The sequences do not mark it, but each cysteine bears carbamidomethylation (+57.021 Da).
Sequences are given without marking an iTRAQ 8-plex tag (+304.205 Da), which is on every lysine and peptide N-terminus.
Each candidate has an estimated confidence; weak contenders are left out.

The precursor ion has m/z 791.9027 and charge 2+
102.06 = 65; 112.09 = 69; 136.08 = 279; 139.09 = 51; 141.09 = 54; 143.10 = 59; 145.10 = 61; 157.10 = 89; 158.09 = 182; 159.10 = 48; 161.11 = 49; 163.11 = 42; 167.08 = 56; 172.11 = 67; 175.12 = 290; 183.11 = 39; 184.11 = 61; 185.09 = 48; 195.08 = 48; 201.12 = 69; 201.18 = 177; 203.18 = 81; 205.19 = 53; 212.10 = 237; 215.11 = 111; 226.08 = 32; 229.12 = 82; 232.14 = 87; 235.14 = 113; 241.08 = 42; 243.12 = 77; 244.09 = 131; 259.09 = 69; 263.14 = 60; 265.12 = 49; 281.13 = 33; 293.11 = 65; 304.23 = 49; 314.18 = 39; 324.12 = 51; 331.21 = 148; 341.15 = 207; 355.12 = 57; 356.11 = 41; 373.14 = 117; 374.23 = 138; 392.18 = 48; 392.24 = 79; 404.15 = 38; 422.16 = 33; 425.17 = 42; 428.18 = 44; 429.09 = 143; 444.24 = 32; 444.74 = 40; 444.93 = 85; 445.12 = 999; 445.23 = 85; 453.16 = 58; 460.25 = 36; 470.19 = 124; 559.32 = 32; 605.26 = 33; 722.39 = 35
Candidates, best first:
1. SPNEEYVEVGR, probability 0.99
Modified residues: only the fixed ones; Formula: C61[13C]7H107N18[15N]O24; Cleavages seen: 7 of 10; Neutral mass: 1581.791 Da
Peak assignments: 102.06 Imm-E | 112.09 Imm-R-NH3 | 136.08 Imm-Y | 158.09 y(1)-NH3 | 175.12 y(1) | 215.11 y(2)-NH3 | 232.14 y(2) | 314.18 y(3)-NH3 | 331.21 y(3) | 341.15 internal PNE | 355.12 internal NEE-H2O | 373.14 internal NEE | 392.18 internal EYV | 392.24 b(1) | 404.15 internal EEY-H2O | 422.16 internal EEY | 460.25 y(4) | 470.19 internal PNEE | 559.32 y(5) | 722.39 y(6)

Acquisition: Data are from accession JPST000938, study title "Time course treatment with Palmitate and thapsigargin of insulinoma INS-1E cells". Sample organism: Rattus rattus. Experimental condition: material: INS-1E insulinoma cells; strain: INS-1E. Protein cleavage by trypsin. How were the spectra acquired? On LTQ Orbitrap Velos, using HCD.